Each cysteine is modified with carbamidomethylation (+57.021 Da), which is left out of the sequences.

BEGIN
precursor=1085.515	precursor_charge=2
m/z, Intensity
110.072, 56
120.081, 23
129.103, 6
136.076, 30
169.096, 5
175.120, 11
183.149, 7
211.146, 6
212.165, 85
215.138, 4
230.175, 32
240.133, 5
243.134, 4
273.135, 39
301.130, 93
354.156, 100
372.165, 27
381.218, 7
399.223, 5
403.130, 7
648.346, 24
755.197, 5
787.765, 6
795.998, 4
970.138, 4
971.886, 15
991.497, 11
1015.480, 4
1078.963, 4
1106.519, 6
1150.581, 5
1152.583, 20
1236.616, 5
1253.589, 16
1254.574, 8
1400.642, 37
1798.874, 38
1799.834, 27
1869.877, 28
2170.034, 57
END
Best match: HYAPSTIFFDEVDALMSAR
Estimated probability: 90%
Modified residues: none
Molecular formula: C98H144N24O30S
Theoretical neutral mass: 2169.0201 Da
Intensity explained: 70%
Backbone bonds with an ion: 8 of 18
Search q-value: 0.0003
Precursor neutral mass: 2169.015 Da
Order not shown by the fragments: H1-Y2, P4-I7, E11-D13, A14-A18
Ions assigned: 110.072 = H immonium | 120.081 = F immonium | 136.076 = Y immonium | 169.096 = internal AP | 175.120 = y1 | 215.138 = internal TI | 273.135 = a2 | 301.130 = b2 | 354.156 = b3-H2O | 372.165 = b3 | 399.223 = internal PSTI | 648.346 = y6 | 991.497 = y9 | 1106.519 = y10 | 1253.589 = y11 | 1400.642 = y12 | 1798.874 = y16 | 1869.877 = y17 | 2170.034 = prec

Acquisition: Sample origin: Trypanosoma brucei. The sample: material: cells; time: bloodstream form. Cleavage enzyme: trypsin. Instrument for these spectra: Q Exactive. Fragment peaks have been charge-reduced to 1+ wherever their charge could be determined.